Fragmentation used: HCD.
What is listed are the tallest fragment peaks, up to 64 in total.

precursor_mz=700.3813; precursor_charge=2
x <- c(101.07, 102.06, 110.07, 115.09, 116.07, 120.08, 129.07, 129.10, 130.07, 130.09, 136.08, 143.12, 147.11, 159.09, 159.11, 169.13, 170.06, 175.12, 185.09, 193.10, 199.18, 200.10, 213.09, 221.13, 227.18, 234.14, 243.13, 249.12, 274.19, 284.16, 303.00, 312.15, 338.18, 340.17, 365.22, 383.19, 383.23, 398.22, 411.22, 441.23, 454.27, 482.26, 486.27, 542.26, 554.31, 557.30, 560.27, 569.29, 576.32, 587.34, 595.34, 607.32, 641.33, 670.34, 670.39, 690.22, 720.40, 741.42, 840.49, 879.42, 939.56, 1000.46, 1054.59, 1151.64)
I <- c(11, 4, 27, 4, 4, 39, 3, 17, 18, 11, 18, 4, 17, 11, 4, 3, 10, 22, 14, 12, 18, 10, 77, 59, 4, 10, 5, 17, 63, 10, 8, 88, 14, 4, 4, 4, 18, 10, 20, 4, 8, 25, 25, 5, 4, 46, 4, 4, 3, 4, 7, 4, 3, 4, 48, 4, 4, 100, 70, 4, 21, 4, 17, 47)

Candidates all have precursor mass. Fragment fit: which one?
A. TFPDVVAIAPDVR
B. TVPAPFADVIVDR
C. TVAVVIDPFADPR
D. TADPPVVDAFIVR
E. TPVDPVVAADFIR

Candidate A: TFPDVVAIAPDVR. Matching b and y ions: 13 for A, 1 for B, 1 for C, 3 for D and 1 for E.

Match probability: 99%
Fragment ions:
120.08 → F immonium
175.12 → y1
185.09 → PD-CO internal
213.09 → PD internal
221.13 → a2
249.12 → b2
274.19 → y2
312.15 → PDV internal
383.19 → APDV internal
411.22 → PDVV internal
482.26 → PDVVA internal
486.27 → y4
542.26 → b5-H2O
557.30 → y5
560.27 → b5
576.32 → y11²⁺
595.34 → PDVVAI internal
641.33 → b6-H2O
670.39 → y6
741.42 → y7
840.49 → y8
939.56 → y9
1054.59 → y10
1151.64 → y11